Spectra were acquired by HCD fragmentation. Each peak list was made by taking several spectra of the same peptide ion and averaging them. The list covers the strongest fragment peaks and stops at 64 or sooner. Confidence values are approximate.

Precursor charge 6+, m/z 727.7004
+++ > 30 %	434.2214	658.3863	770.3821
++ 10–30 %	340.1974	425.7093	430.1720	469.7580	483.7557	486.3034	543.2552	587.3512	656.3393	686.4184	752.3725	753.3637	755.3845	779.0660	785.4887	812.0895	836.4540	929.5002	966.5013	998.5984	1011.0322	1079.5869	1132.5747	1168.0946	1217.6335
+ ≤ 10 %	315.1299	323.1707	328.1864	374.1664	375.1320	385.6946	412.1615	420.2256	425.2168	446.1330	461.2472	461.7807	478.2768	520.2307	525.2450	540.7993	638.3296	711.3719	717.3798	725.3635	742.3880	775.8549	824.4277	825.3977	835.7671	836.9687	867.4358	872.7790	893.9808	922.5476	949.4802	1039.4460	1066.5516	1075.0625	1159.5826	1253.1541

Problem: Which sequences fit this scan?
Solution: EYHLLNPVIVDC[Carbamidomethyl]TSSQAVADQYADFLREGFHVVTPNKK
Estimated confidence: confident

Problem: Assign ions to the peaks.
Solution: {"internal ADQ": 315.1299, "internal IVD": 328.1864, "internal PNK": 340.1974, "internal SSQA": 374.1664, "internal VDC[Carbamidomethyl]": 375.1320, "b6++": 385.6946, "b3-H2O+": 412.1615, "b7-H2O++": 425.2168, "b7-NH3++": 425.7093, "b3+": 430.1720, "b7++": 434.2214, "y8++": 461.7807, "internal HLLN": 478.2768, "b8++": 483.7557, "y4+": 486.3034, "b4-H2O+": 525.2450, "b4+": 543.2552, "y5+": 587.3512, "b5-H2O+": 638.3296, "b5+": 656.3393, "y6+": 686.4184, "a6+": 742.3880, "b6-H2O+": 752.3725, "b6-NH3+": 753.3637, "y19+++": 755.3845, "b6+": 770.3821, "y20+++": 779.0660, "y7+": 785.4887, "y21+++": 812.0895, "y22+++": 835.7671, "b7+": 867.4358, "y15++": 893.9808, "y8+": 922.5476, "y16++": 929.5002, "b8-NH3+": 949.4802, "b8+": 966.5013, "y17++": 1011.0322, "y18-NH3++": 1066.5516, "y18++": 1075.0625, "b9+": 1079.5869, "y19++": 1132.5747, "y20-NH3++": 1159.5826, "y20++": 1168.0946, "y21++": 1217.6335, "y22++": 1253.1541}

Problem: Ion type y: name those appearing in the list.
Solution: y4, y5, y6, y7, y8, y15, y16, y17, y18, y19, y20, y21 and y22.

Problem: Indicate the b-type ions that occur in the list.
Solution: b3, b4, b5, b6, b7, b8 and b9.

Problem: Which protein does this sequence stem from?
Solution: Bifunctional aspartokinase/homoserine dehydrogenase 1 (thrA, P00561), residues 543 to 580.

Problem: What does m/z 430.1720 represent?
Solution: That's b3+ at m/z 430.1720, in other words the first 3 residues (EYH), charge 1+.